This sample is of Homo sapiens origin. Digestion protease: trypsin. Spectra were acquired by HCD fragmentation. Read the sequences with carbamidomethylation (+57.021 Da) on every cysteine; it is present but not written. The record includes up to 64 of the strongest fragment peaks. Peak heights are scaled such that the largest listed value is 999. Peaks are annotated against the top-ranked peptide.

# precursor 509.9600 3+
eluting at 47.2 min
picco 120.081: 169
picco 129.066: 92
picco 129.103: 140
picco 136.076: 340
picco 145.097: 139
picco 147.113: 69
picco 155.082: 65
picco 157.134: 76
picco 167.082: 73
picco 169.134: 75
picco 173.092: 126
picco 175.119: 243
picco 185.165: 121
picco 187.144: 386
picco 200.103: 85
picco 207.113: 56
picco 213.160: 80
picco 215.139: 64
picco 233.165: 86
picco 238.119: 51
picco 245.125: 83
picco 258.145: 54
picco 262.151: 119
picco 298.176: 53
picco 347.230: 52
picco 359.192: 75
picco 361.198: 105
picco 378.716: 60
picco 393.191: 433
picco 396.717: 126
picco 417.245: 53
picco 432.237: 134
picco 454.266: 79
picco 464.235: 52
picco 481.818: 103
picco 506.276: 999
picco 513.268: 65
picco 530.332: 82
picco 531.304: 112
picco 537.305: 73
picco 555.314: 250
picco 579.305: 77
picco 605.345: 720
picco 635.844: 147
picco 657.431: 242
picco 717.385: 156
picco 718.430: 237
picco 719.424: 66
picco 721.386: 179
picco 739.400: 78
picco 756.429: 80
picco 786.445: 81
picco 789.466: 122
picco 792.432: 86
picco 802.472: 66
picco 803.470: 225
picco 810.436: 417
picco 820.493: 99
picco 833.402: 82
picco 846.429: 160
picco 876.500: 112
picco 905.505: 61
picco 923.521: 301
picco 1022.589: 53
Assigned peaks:
175.119,y1 +R
262.151,y2 +S
393.191,y3 +M
506.276,y4 +L
605.345,y5 +V
718.430,y6 +L
789.466,y7 +A
876.500,y8 +S
258.145,b2 +KE
454.266,b4 +PV
555.314,b5 +T
739.400,b7 +PS
810.436,b8 +A
923.521,b9 +L
1022.589,b10 +V
245.125,y2-NH3
537.305,b5-H2O
721.386,b7-H2O
361.198,b7-H2O²⁺
792.432,b8-H2O
396.717,b8-H2O²⁺
905.505,b9-H2O
185.165,int. LV-CO
213.160,int. LV
298.176,int. PVT
Top hit: KEPVTPSALVLMSR
Confidence: fairly confident
Modified residues: none | Monoisotopic mass: 1526.8490 Da | Mass error: +6.0 ppm | Share of listed intensity explained: 54% | Bonds covered: 11 of 13 | Protein: Aurora kinase B (AURKB, Q96GD4) | Protein positions: 31-44